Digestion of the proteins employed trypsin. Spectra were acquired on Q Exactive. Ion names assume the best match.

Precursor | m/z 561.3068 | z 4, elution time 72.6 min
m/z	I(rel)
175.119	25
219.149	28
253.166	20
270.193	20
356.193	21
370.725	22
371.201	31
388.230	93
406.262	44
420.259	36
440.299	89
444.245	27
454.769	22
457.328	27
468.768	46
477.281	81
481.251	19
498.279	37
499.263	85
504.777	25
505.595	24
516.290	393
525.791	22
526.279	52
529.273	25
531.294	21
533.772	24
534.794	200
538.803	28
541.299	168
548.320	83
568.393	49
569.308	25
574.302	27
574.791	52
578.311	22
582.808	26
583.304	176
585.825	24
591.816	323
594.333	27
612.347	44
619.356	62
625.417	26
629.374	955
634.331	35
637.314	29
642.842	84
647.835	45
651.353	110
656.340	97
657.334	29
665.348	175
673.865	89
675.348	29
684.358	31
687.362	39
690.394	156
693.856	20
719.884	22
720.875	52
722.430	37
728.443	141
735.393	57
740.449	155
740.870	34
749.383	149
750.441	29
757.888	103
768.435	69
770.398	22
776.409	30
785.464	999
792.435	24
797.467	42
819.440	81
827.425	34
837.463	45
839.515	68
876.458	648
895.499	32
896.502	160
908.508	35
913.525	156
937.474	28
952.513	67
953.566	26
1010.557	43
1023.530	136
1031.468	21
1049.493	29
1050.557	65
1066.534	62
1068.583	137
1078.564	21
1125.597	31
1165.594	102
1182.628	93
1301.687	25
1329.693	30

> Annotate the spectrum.
175.119 (y(1)) | 253.166 (b(2)-NH3) | 270.193 (b(2)) | 356.193 (int LQN) | 370.725 (b(7)++) | 371.201 (y(3)-NH3) | 388.230 (y(3)) | 420.259 (b(8)++) | 440.299 (b(4)) | 468.768 (b(9)-NH3++) | 477.281 (b(9)++) | 498.279 (y(4)-H2O) | 499.263 (y(4)-NH3) | 505.595 (b(14)+++) | 516.290 (y(4)) | 525.791 (b(10)-H2O++) | 526.279 (b(10)-NH3++) | 534.794 (b(10)++) | 568.393 (b(5)) | 582.808 (b(11)-H2O++) | 583.304 (b(11)-NH3++) | 591.816 (b(11)++) | 612.347 (y(5)-NH3) | 625.417 (b(6)) | 629.374 (y(5)) | 656.340 (b(12)-H2O++) | 665.348 (b(12)++) | 722.430 (b(7)-H2O) | 728.443 (y(6)) | 740.449 (b(7)) | 749.383 (b(14)-NH3++) | 757.888 (b(14)++) | 768.435 (y(7)-NH3) | 785.464 (y(7)) | 839.515 (b(8)) | 896.502 (y(8)-NH3) | 913.525 (y(8)) | 937.474 (y(17)++) | 1068.583 (b(10)) | 1165.594 (b(11)-NH3) | 1182.628 (b(11)) | 1329.693 (b(12))

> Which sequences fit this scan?
LRVAKGDVNDNFQGVLQNVR - 99%

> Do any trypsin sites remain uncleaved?
2, after R2 and K5.

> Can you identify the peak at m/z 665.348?
Ion b(12)++ is the peak at m/z 665.348: the first 12 residues (LRVAKGDVNDNF), charge 2+.